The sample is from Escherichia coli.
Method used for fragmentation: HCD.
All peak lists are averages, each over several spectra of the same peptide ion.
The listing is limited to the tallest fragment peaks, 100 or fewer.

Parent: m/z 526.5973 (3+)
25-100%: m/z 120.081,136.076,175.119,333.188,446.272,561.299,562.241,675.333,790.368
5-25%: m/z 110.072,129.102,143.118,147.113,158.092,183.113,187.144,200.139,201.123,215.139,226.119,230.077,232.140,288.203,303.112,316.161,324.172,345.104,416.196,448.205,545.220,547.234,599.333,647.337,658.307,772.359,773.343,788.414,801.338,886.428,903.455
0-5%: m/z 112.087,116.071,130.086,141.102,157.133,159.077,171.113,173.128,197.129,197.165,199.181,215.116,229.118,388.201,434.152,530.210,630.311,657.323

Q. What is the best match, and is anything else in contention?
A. KMGMNIINDDITGR
Confidence: 0.99

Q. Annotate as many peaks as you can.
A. 175.119 [y1], 232.140 [y2], 333.188 [y3], 446.272 [y4], 561.299 [y5], 790.368 [y7], 903.455 [y8], 448.205 [b4], 675.333 [b6], 788.414 [b7], 158.092 [y1-NH3], 215.116 [y2-NH3], 316.161 [y3-NH3], 772.359 [y7-H2O], 773.343 [y7-NH3], 886.428 [y8-NH3], 545.220 [b5-NH3], 657.323 [b6-H2O], 658.307 [b6-NH3], 647.337 [a6], 159.077 [int(TG)], 187.144 [int(IT-CO)], 197.129 [int(IT-H2O)], 201.123 [int(DI-CO)], 215.139 [int(IT)], 229.118 [int(DI)], 230.077 [int(ND)], 303.112 [int(GMN)], 345.104 [int(NDD)], 416.196 [int(GMNI)], 434.152 [int(MGMN)], 112.087 [imm. R-NH3]